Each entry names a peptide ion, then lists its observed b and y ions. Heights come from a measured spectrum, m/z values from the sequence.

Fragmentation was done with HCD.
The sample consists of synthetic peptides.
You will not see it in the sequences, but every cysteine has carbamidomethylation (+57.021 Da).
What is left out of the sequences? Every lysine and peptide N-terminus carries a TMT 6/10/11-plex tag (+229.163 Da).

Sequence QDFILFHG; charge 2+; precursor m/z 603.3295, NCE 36
[213.0982,100] "y2"
[358.2288,8] "b1"
[360.1666,14] "y3"
[473.2507,42] "y4"
[565.8134,2] "b7++"
[620.3242,67] "b3"
[733.4032,99] "y6"
[846.4922,93] "b5"
[993.5607,30] "b6"

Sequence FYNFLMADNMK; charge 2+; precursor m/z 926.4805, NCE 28
[376.2757,39] "y1"
[377.2386,41] "b1"
[507.3162,16] "y2"
[540.3019,28] "b2"
[621.3591,100] "y3"
[654.3448,33] "b3"
[736.3861,35] "y4"
[801.4133,38] "b4"
[807.4232,36] "y5"
[914.4974,50] "b5"
[938.4637,44] "y6"
[1045.5378,35] "b6"
[1051.5477,31] "y7"
[1116.5750,13] "b7"
[1198.6162,27] "y8"
[1231.6019,70] "b8"
[1312.6591,27] "y9"
[1475.7224,25] "y10"
[1476.6853,25] "b10"

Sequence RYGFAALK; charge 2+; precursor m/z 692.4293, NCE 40
[376.2757,100] "y1"
[386.2713,66] "b1"
[412.7345,4] "b5++"
[489.3598,29] "y2"
[549.3347,11] "b2"
[560.3969,34] "y3"
[606.3561,17] "b3"
[631.4340,24] "y4"
[753.4245,10] "b4"
[778.5024,10] "y5"
[824.4617,20] "b5"
[835.5239,27] "y6"
[895.4988,25] "b6"
[998.5872,50] "y7"
[1008.5828,25] "b7"

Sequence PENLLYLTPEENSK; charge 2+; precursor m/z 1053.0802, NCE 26
[376.2757,15] "y1"
[456.2656,31] "b2"
[463.3078,11] "y2"
[570.3085,18] "b3"
[577.3507,19] "y3"
[683.3926,39] "b4"
[706.3933,15] "y4"
[796.4766,62] "b5"
[835.4359,2] "y5"
[932.4886,100] "y6"
[959.5400,52] "b6"
[1033.5364,72] "y7"
[1072.6240,60] "b7"
[1146.6204,32] "y8"
[1173.6716,55] "b8"
[1309.6837,35] "y9"
[1399.7671,4] "b10"
[1422.7678,15] "y10"
[1528.8097,3] "b11"
[1649.8948,6] "y12"

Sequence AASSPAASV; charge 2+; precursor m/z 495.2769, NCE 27
[118.0863,12] "y1"
[205.1183,86] "y2"
[276.1554,8] "y3"
[372.2444,3] "b2"
[444.2453,9] "y5"
[459.2765,5] "b3"
[546.3085,50] "b4"
[714.3984,98] "b6"
[785.4355,100] "b7"
[872.4675,9] "b8"

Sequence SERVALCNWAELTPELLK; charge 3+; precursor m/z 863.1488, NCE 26
[376.2757,8] "y1"
[414.7733,17] "y5++"
[673.3478,8] "b9++"
[708.8664,17] "b10++"
[773.3877,33] "b11++"
[828.5392,67] "y5"
[829.9297,42] "b12++"
[880.4536,100] "b13++"
[929.5869,17] "y6"

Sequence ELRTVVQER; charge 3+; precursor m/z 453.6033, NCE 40
[175.1190,100] "y1"
[266.1479,1] "y4++"
[304.1616,11] "y2"
[314.7026,23] "b3++"
[359.2128,60] "b1"
[365.2265,17] "b4++"
[414.7607,26] "b5++"
[432.2201,35] "y3"
[464.2949,20] "b6++"
[472.2969,28] "b2"
[500.7986,30] "y8++"
[528.3242,12] "b7++"
[531.2885,63] "y4"
[592.8455,10] "b8++"
[630.3569,26] "y5"
[731.4046,36] "y6"
[927.5825,4] "b6"

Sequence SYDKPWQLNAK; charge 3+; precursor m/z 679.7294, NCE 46
[317.2022,35] "b1"
[376.2757,38] "y1"
[447.3128,28] "y2"
[476.7788,13] "b4++"
[480.2656,13] "b2"
[525.3052,9] "b5++"
[561.3558,27] "y3"
[595.2925,100] "b3"
[618.3448,8] "b6++"
[674.4398,21] "y4"
[682.3741,12] "b7++"
[802.4984,10] "y5"
[952.5504,6] "b4"
[988.5778,5] "y6"
[1085.6305,12] "y7"

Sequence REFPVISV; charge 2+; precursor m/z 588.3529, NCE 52
[118.0863,22] "y1"
[205.1183,28] "y2"
[318.2024,20] "y3"
[380.2212,100] "b4++"
[386.2713,33] "b1"
[429.7554,6] "b5++"
[514.3235,2] "y5"
[515.3139,25] "b2"
[662.3823,14] "b3"
[759.4351,11] "b4"
[858.5035,3] "b5"

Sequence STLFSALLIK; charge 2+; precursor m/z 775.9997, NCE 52
[317.2022,76] "b1"
[376.2757,44] "y1"
[418.2499,100] "b2"
[489.3598,14] "y2"
[531.3340,65] "b3"
[602.4438,6] "y3"
[678.4024,42] "b4"
[715.5280,2] "y4"
[765.4344,42] "b5"
[836.4716,16] "b6"
[949.5556,4] "b7"

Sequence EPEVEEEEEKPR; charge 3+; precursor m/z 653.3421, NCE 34
[175.1190,16] "y1"
[272.1717,32] "y2"
[315.2184,40] "y3++"
[359.2128,100] "b1"
[379.7397,30] "y4++"
[444.2610,34] "y5++"
[456.2656,3] "b2"
[508.7823,28] "y6++"
[573.3036,25] "y7++"
[585.3082,31] "b3"
[629.4296,6] "y3"
[637.8250,4] "y8++"
[684.3766,21] "b4"
[687.3591,12] "y9++"
[751.8804,2] "y10++"
[758.4722,5] "y4"
[800.4068,46] "y11++"
[813.4192,18] "b5"
[843.9274,9] "b10++"
[887.5148,4] "y5"
[892.4537,7] "b11++"
[942.4617,8] "b6"
[1016.5574,3] "y6"
[1071.5044,5] "b7"
[1145.6000,3] "y7"
[1200.5470,3] "b8"
[1274.6426,3] "y8"
[1329.5895,4] "b9"
[1373.7109,1] "y9"